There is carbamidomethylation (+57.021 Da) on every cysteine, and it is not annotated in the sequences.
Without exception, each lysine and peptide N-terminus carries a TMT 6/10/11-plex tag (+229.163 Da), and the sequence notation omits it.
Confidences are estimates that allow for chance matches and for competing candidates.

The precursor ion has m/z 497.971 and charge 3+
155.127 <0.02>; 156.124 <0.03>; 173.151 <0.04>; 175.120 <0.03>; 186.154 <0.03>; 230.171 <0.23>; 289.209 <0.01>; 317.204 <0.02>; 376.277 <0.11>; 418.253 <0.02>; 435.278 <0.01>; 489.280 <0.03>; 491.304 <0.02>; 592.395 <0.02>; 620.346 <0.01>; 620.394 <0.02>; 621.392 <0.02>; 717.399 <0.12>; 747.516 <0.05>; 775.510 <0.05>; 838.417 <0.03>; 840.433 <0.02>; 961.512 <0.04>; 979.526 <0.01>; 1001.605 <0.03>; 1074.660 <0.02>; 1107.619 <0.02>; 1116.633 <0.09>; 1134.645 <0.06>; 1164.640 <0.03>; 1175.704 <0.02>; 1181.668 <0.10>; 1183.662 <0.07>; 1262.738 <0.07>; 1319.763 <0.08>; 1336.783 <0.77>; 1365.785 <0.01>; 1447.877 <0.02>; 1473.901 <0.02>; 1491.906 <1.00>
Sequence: STKPEDK
Chance of being right: 99%
Other candidates: nothing close
Chemical formula: C57[13C]12H117N12[15N]3O20
Theoretical neutral mass: 1490.8913 Da
Explained intensity: 53%
Source protein: ABC-type transporter, periplasmic component: FeTfamily (H16_A0759, Q0KDL4)
Residues: 233-239
Residues the ladder does not order: none
Fragment matches:
155.127 <0.02> "?"; 156.124 <0.03> "?"; 173.151 <0.04> "?"; 175.120 <0.03> "?"; 186.154 <0.03> "?"; 230.171 <0.23> "cleaved tag"; 289.209 <0.01> "a1"; 317.204 <0.02> "b1"; 376.277 <0.11> "y1"; 418.253 <0.02> "b2"; 435.278 <0.01> "?"; 489.280 <0.03> "?"; 491.304 <0.02> "y2"; 592.395 <0.02> "?"; 620.346 <0.01> "y3"; 620.394 <0.02> "?"; 621.392 <0.02> "?"; 717.399 <0.12> "y4"; 747.516 <0.05> "a3"; 775.510 <0.05> "b3"; 838.417 <0.03> "?"; 840.433 <0.02> "?"; 961.512 <0.04> "?"; 979.526 <0.01> "?"; 1001.605 <0.03> "b5"; 1074.660 <0.02> "y5"; 1107.619 <0.02> "?"; 1116.633 <0.09> "b6"; 1134.645 <0.06> "?"; 1164.640 <0.03> "?"; 1175.704 <0.02> "y6"; 1181.668 <0.10> "?"; 1183.662 <0.07> "?"; 1262.738 <0.07> "?"; 1319.763 <0.08> "?"; 1336.783 <0.77> "?"; 1365.785 <0.01> "?"; 1447.877 <0.02> "?"; 1473.901 <0.02> "?"; 1491.906 <1.00> "precursor"

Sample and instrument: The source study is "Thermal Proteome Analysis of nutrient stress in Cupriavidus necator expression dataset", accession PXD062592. Biological source: Cupriavidus necator H16. Experimental condition: strain: H16; material: cells. Proteins were digested with trypsin. Which instrument? Q Exactive. Peaks come from MaxQuant's processed lists, in which most multiply charged fragments are given as 1+.